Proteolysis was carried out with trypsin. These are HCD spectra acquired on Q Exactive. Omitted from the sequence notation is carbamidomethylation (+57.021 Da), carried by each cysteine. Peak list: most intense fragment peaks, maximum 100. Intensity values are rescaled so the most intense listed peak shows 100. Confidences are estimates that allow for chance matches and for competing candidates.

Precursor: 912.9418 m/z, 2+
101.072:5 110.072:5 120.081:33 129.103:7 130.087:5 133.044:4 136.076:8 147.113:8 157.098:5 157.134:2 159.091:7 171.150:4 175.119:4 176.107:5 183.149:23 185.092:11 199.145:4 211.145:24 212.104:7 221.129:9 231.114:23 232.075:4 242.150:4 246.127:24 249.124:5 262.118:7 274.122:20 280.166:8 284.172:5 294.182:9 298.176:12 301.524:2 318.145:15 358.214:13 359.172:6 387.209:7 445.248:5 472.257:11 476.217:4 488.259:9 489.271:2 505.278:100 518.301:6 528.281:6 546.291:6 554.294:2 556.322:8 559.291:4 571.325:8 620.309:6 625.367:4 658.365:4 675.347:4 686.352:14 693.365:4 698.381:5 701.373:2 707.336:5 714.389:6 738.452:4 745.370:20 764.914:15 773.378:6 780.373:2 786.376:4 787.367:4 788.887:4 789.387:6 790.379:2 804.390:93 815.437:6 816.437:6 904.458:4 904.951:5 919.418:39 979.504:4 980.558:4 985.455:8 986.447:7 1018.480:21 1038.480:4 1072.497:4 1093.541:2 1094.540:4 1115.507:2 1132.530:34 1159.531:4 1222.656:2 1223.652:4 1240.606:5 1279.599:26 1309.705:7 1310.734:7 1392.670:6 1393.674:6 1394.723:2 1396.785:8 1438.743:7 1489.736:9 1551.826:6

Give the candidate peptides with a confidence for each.
FTSPLFNVDPSDPNFK (prob. 0.99)

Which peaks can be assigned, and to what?
y1+ +K	147.113
y2+ +F	294.182
y4+ +PN	505.278
y5+ +D	620.309
y6+ +S	707.336
y7+ +P	804.390
y8+ +D	919.418
y9+ +V	1018.480
y10+ +N	1132.530
y11+ +F	1279.599
y12+ +L	1392.670
y13+ +P	1489.736
y13++	745.370
y14++ +S	788.887
b2+ +FT	249.124
b5+ +SPL	546.291
b6+ +F	693.365
y1-H2O+	129.103
y1-NH3+	130.087
y7-H2O+	786.376
y7-NH3+	787.367
y10-NH3+	1115.507
y14-NH3++	780.373
b2-H2O+	231.114
b3-H2O+	318.145
b5-H2O+	528.281
b6-H2O+	675.347
b7-H2O+	789.387
b7-NH3+	790.379
a2+	221.129
a5+	518.301
int. SP-CO	157.098
int. PL-CO	183.149
int. SP	185.092
int. PL	211.145
int. PN	212.104
int. FN	262.118
int. SPL-H2O	280.166
int. SPL	298.176
int. PLF	358.214
int. PNF	359.172
int. SPLF	445.248
int. PLFN	472.257
int. FNVD	476.217
int. PLFNV	571.325
int. PLFNVD	686.352
Imm-F	120.081
y12+ iso1	1393.674

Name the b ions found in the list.
b2, b5 and b6.

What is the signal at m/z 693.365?
The peak at m/z 693.365 is the ion b6+, which here means the first 6 residues (FTSPLF), charge 1+.

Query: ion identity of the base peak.
Ion: y4+. m/z: 505.278. Corresponds to the last 4 residues (PNFK), charge 1+.

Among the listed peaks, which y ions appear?
y1, y2, y4, y5, y6, y7, y8, y9, y10, y11, y12, y13 and y14.